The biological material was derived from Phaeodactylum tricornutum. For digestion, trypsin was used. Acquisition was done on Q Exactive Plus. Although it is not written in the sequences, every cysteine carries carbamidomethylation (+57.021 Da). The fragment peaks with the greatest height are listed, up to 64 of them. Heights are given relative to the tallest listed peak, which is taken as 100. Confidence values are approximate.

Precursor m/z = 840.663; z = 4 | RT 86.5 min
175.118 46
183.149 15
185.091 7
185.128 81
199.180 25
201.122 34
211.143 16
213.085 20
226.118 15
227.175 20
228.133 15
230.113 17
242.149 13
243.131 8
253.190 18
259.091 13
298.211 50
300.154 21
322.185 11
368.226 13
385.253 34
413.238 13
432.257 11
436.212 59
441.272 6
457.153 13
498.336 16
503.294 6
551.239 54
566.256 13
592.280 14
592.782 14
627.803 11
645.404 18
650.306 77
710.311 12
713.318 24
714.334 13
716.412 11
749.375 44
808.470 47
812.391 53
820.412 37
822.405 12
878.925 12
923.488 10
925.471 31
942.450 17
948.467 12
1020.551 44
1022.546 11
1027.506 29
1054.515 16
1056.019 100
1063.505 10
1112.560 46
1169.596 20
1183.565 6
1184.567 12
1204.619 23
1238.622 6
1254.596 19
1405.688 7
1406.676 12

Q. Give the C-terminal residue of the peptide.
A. Residue: arginine (R).

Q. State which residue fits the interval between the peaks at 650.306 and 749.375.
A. Gap of 99.069 observed, consistent with residue mass 99.068 for valine (V).

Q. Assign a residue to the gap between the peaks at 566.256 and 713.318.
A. The step is 147.062; phenylalanine (F) has residue mass 147.068 and matches it.

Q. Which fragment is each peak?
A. 175.118 (y1), 436.212 (y4), 551.239 (y5), 650.306 (y6), 749.375 (y7), 820.412 (y8), 948.467 (y9), 185.128 (b2), 322.185 (b3), 566.256 (b5), 713.318 (b6), 812.391 (b7), 925.471 (b8), 1054.515 (b9), 1183.565 (b10), 592.280 (b10 2+), 1254.596 (b11), 627.803 (b11 2+), 201.122 (internal TV), 230.113 (internal TQ), 243.131 (internal IE), 259.091 (internal EE), 592.782 (b10 2+ M+1)

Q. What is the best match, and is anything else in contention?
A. AIHDEFVIEEALMTTVHAMTATQAVVDSSSR - 0.99

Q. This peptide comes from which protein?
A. Glyceraldehyde-3-phosphate dehydrogenase (GapC1, Q9M7R4), residues 202 to 232.